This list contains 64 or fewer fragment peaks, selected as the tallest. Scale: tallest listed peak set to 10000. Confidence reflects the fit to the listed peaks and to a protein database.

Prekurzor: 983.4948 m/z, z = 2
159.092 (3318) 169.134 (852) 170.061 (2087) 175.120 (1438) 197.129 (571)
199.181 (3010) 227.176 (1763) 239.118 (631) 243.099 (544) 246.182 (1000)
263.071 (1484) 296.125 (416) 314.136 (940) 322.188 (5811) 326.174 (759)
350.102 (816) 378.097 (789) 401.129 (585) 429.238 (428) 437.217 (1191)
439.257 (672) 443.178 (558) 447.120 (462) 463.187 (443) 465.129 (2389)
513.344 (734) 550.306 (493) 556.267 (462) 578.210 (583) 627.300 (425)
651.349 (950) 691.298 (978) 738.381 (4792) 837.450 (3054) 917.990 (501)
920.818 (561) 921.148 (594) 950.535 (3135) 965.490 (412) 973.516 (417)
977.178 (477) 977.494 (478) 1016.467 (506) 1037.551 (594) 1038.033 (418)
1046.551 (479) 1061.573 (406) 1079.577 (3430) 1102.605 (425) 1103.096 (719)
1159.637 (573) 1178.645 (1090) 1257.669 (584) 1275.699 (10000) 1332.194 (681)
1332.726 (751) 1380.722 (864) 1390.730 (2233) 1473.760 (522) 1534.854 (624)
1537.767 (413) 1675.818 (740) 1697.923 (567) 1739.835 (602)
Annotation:
| m/z | ion |
|---|---|
| 169.13 | int(PV-CO) |
| 175.12 | y1 |
| 197.13 | int(PV) |
| 199.18 | a2 |
| 227.18 | b2 |
| 263.07 | int(DM[Oxidation]) |
| 322.19 | y2 |
| 326.17 | int(PVE) |
| 350.10 | int(SDM[Oxidation]) |
| 378.10 | int(DM[Oxidation]D) |
| 429.24 | b4 |
| 437.22 | y3 |
| 439.26 | int(PVEL) |
| 463.19 | int(LSDM[Oxidation]) |
| 465.13 | int(SDM[Oxidation]D) |
| 627.30 | b6-CH4SO |
| 651.35 | y5 |
| 691.30 | b6 |
| 738.38 | y6 |
| 837.45 | y7 |
| 950.54 | y8 |
| 1016.47 | b9 |
| 1061.57 | y9-H2O |
| 1079.58 | y9 |
| 1178.65 | y10 |
| 1275.70 | y11 |
| 1390.73 | y12 |
| 1473.76 | y13-CH4SO |
| 1537.77 | y13 |
| 1675.82 | y15-CH4SO |
| 1739.84 | y15 |
Best hit: LLSDM[Oxidation]DPVELVSTIDFR (0.99)
Monoisotopic mass: 1964.9765 Da
Mass error: -0.7 ppm
Cleavages seen: 13 of 16
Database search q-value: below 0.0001
Taxon: Bombyx mori
Neutral mass: 1964.975 Da
Order not shown by the fragments: S3-D4, T13-I14

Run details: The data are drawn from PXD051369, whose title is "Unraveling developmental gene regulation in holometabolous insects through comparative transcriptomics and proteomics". Species sampled: Bombyx mori. Proteolysis: trypsin. Note that the data were acquired on Orbitrap Exploris 480 with HCD fragmentation.